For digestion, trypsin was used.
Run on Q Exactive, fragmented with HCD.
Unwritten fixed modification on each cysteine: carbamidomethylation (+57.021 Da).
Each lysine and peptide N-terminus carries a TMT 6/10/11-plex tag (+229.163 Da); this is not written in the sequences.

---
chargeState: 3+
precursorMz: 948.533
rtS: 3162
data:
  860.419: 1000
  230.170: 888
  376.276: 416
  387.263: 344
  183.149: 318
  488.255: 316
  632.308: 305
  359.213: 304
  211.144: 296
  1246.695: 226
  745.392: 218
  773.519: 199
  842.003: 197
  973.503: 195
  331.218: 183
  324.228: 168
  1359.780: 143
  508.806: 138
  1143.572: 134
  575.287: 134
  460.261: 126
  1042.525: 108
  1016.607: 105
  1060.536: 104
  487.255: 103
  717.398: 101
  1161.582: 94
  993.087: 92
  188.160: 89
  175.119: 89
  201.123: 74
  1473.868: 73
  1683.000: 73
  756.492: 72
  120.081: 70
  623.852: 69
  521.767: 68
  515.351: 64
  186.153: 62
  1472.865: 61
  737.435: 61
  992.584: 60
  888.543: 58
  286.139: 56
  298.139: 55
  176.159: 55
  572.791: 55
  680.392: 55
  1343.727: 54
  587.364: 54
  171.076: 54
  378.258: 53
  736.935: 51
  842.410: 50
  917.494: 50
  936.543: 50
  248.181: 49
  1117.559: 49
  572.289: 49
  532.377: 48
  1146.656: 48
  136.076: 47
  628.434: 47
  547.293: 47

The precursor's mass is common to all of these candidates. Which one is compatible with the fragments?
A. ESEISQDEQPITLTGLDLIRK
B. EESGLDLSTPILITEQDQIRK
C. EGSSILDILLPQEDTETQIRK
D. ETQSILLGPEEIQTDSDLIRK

B = EESGLDLSTPILITEQDQIRK. Matched b and y ions by option: 4 for A, 25 for B, 5 for C and 4 for D.

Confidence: almost certain, 99%
Peaks accounted for: 183.149 int. PI-CO | 201.123 int. LS | 211.144 int. PI | 230.170 whole tag | 286.139 int. GLD | 324.228 int. PIL | 331.218 a1 | 359.213 b1 | 376.276 y1 | 387.263 y4++ | 460.261 a2 | 488.255 b2 | 508.806 y6++ | 515.351 y2-NH3 | 532.377 y2 | 547.293 a3 | 575.287 b3 | 623.852 y8++ | 628.434 y3-NH3 | 632.308 b4 | 680.392 y9++ | 717.398 a5 | 736.935 y10++ | 737.435 y10++ isotope | 745.392 b5 | 756.492 y4-NH3 | 773.519 y4 | 842.003 y12++ | 842.410 b6-H2O | 860.419 b6 | 888.543 y5 | 973.503 b7 | 992.584 y15++ | 993.087 y15++ isotope | 1016.607 y6 | 1042.525 b8-H2O | 1060.536 b8 | 1143.572 b9-H2O | 1161.582 b9 | 1246.695 y8 | 1359.780 y9 | 1472.865 y10 | 1473.868 y10 isotope | 1683.000 y12